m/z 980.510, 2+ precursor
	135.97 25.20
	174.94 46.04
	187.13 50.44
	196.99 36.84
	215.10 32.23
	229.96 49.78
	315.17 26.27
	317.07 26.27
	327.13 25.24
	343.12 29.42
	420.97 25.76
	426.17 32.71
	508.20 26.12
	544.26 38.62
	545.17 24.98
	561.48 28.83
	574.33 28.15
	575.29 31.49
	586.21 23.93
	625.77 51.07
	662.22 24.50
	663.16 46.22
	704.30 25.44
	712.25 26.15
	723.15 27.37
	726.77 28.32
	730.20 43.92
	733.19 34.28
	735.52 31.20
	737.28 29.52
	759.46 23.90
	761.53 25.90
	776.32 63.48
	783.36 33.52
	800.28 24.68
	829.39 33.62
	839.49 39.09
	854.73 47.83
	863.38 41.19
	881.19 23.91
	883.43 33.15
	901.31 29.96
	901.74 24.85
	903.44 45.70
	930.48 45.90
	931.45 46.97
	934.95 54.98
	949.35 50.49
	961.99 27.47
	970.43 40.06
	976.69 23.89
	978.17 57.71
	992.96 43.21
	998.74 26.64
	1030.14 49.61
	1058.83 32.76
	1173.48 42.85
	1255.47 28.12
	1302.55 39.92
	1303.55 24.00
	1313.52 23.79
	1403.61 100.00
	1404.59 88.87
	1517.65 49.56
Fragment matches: y1 at 174.94 | y5 at 544.26 | y7 at 829.39 | y8 at 930.48 | y10 at 1173.48 | y11 at 1302.55 | y12 at 1403.61 | b2 at 215.10 | y3-H2O at 327.13 | b2-H2O at 196.99 | b4-H2O at 426.17 | a2 at 187.13 | y11 iso1 at 1303.55 | y12 iso1 at 1404.59
Plausible peptides:
* TLTQITEDQTWVAQAVR (prob. 98%)
Monoisotopic mass: 1959.0062 Da
Cleavages seen: 8 of 16
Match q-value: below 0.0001
Protein: Protein serine/threonine phosphatases (Tery_3297, Q10ZB9)
Location: 127-143
Organism: Trichodesmium erythraeum
Observed mass: 1959.005 Da

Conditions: The biological source of the sample is Trichodesmium erythraeum IMS101. Sample conditions: strain: IMS101. Proteolysis was carried out with trypsin. The instrument used was Orbitrap Fusion. MS2 resolution: low (0.5 m/z tolerance).